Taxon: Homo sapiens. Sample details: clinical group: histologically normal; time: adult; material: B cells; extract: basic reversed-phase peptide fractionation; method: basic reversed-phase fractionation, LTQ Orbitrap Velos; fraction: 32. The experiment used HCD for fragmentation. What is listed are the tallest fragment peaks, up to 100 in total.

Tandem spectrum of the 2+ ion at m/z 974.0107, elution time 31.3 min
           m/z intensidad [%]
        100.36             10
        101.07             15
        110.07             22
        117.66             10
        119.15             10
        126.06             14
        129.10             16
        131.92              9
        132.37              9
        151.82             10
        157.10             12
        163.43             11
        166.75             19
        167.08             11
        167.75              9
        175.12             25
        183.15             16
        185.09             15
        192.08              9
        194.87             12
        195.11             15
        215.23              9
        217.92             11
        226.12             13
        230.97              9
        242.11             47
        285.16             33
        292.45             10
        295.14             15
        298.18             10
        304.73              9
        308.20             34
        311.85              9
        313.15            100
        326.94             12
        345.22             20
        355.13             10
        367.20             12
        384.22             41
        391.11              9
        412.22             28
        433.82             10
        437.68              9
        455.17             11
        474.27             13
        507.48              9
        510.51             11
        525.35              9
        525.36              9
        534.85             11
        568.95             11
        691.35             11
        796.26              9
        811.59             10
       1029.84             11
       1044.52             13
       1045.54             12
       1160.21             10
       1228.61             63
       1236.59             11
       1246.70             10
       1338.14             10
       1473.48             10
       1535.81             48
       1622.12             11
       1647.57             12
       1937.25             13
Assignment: SPGAVPPLPSPSKEEEGLR 99%
Theoretical neutral mass: 1946.0109 Da; Intensity explained: 48%; Bond coverage: 8 of 18; Protein match: Dynactin subunit 1 (DCTN1, Q14203); Protein's organism: Homo sapiens; Measured neutral mass: 1946.007 Da
Fragment annotation: a2 = 157.10, b2-H2O = 167.08, y1 = 175.12, b2 = 185.09, int(PGA) = 226.12, b3 = 242.11, a4 = 285.16, b4-H2O = 295.14, int(PPL) = 308.20, b4 = 313.15, y3 = 345.22, a5 = 384.22, b5 = 412.22, y9 = 1044.52, y11 = 1228.61, y14 = 1535.81